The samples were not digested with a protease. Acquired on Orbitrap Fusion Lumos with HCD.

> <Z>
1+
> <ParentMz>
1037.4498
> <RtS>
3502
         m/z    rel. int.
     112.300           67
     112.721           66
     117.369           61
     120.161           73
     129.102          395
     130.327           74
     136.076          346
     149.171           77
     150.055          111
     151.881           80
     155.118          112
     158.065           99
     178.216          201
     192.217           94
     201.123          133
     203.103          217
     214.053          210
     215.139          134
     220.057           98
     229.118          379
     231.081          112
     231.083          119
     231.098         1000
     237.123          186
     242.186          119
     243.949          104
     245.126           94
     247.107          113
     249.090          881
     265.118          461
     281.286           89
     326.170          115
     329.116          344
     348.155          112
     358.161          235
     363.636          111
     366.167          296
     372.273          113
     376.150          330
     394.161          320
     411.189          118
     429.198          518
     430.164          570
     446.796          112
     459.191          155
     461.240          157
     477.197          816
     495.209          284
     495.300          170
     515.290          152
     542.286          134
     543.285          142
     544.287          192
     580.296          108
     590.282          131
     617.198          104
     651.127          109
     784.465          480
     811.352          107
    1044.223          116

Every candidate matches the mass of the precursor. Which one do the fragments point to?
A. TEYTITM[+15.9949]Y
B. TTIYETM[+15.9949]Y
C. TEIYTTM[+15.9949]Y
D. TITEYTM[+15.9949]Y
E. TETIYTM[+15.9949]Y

TEYTITM[+15.9949]Y, option A. Count of matched b and y ions: 5 for A, 3 for B, 3 for C, 3 for D and 3 for E.

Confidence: almost certain
Fragment annotation:
b2 231.098
b4-H2O 477.197
y3 430.164
y2-CH4SO 265.118
imm. Y 136.076
y2 329.116
b3 394.161
a3 366.167
b4 495.209
a2 203.103
b5-H2O 590.282
y5-CH4SO 580.296